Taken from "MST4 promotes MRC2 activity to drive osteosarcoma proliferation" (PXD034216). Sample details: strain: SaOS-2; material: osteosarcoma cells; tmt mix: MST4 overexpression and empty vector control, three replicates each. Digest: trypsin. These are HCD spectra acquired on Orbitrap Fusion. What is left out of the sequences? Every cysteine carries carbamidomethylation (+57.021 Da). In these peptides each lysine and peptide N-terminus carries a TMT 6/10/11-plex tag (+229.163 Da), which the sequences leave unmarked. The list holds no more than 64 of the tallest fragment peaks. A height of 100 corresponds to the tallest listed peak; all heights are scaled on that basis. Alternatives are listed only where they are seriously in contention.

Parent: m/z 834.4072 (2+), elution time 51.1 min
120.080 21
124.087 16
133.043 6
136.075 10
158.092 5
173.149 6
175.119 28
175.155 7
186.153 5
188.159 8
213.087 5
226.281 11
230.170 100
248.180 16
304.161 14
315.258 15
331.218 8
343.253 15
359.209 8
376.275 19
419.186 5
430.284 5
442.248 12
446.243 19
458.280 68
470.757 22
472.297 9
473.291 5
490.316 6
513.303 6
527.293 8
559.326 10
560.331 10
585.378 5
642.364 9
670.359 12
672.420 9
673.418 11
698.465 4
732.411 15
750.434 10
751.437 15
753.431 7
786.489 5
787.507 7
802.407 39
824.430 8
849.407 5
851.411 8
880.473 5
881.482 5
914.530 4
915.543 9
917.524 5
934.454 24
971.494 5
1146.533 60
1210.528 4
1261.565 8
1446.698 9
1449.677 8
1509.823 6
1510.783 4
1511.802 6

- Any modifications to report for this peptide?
  Yes; oxidation on M5.

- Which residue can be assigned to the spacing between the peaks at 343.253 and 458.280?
  The gap amounts to 115.027; the matching residue is aspartate (D) at residue mass 115.027.

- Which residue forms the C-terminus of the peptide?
  R, arginine.

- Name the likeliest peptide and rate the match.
  LDPDM(ox)AFCANIR
ID confidence: very high, 99%
Alternatives: none close

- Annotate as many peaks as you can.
  230.170 whole tag, 458.280 b2, 1146.533 y10-CH4SO, 802.407 parent-CH4SO 2+, 175.119 y1, 934.454 y8-CH4SO, 120.080 imm. F, 343.253 b1, 315.258 a1, 670.359 b4, 642.364 a4, 851.411 y7, 1261.565 y11-CH4SO, 824.430 b6-CH4SO, 133.043 imm. C(cam), 430.284 a2, 158.092 y1-NH3, 1210.528 y10

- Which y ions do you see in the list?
  y1, y7 and y10.

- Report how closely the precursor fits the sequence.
  Theory gives m/z 834.4078; the error is then -0.7 ppm.

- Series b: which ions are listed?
  b1, b2 and b4.

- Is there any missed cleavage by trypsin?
  None.